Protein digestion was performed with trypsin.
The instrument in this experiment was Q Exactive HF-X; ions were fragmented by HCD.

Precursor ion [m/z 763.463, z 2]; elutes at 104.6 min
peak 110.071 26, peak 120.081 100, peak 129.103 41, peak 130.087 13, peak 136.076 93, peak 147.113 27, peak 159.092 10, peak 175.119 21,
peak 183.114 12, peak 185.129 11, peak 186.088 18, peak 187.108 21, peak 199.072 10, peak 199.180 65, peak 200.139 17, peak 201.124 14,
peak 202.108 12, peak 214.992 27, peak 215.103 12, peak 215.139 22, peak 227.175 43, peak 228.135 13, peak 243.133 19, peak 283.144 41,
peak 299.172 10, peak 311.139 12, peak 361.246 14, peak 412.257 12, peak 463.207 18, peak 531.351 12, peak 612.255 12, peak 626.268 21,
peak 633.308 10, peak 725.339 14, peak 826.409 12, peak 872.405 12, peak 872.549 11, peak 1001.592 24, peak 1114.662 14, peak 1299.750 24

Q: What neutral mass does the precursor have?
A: The calculation (m/z − 1.00728) × 2 returns 1524.911 Da.

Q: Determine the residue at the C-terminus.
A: Lysine [K].

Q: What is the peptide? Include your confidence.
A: LLANLEDLLAVTLK
ID confidence: near certain, 99%

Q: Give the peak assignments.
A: y1 = 147.11 | y3 = 361.25 | y5 = 531.35 | y8 = 872.55 | y9 = 1001.59 | y10 = 1114.66 | y12 = 1299.75 | b2 = 227.18 | b4 = 412.26 | y1-H2O = 129.10 | y1-NH3 = 130.09 | a2 = 199.18 | internal LAN = 299.17

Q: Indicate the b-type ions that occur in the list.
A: b2 and b4.

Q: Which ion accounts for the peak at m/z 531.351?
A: m/z 531.351, ion y5, the last 5 residues (AVTLK), charge 1+.

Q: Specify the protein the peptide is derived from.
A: Eukaryotic translation initiation factor 3 subunit C (EIF3c, D8LM18), residues 115 to 128.